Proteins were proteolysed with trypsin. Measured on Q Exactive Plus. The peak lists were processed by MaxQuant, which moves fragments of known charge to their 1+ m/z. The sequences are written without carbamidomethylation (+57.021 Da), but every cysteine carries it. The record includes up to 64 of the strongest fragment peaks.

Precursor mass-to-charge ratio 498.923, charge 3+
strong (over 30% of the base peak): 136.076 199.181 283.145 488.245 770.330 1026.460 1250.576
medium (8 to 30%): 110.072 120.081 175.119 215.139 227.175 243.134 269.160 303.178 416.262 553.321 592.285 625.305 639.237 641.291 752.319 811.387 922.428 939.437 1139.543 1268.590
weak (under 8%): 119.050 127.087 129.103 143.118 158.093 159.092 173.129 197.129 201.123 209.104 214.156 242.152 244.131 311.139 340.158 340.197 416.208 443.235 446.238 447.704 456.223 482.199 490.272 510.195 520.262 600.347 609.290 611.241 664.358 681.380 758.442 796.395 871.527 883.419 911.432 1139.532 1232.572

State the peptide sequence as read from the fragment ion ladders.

Precursor record: m/z 498.923 | charge 3+ | neutral mass 1493.747 Da.

y-ion ladder, read starting at the C-terminus, from H2O plus a proton (19.018):
y1 175.119: +156.101 = R
y2 303.178: +128.059 = Q
y3 416.262: +113.084 = L/I
y4 553.321: +137.059 = H
y5 681.380: +128.059 = Q
y7 911.432: +230.052 = maybe D + D
y8 1026.460: +115.028 = D
y9 1139.543: +113.083 = L/I
y10 1268.590: +129.047 = E
From the last y ion to the intact peptide (MH+): 226.16 = maybe L/I + L/I

What the steps support is [226.16]ELD[230.052]QHLQR; they leave the rest open. L is written for L/I.

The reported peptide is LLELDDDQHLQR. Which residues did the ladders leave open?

226.16 = LL (calculated 226.168)
230.052 = DD (calculated 230.054)
Peptide mass: 1493.747 Da (calculated).

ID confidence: 99%
Ions assigned: y1 = 175.119, y2 = 303.178, y3 = 416.262, y4 = 553.321, y5 = 681.380, y7 = 911.432, y7^2 = 456.223, y8 = 1026.460, y9 = 1139.543, y10 = 1268.590, b2 = 227.175, y1-NH3 = 158.093, y5-NH3 = 664.358, y7-NH3^2 = 447.704, y10-H2O = 1250.576, a2 = 199.181, imm H = 110.072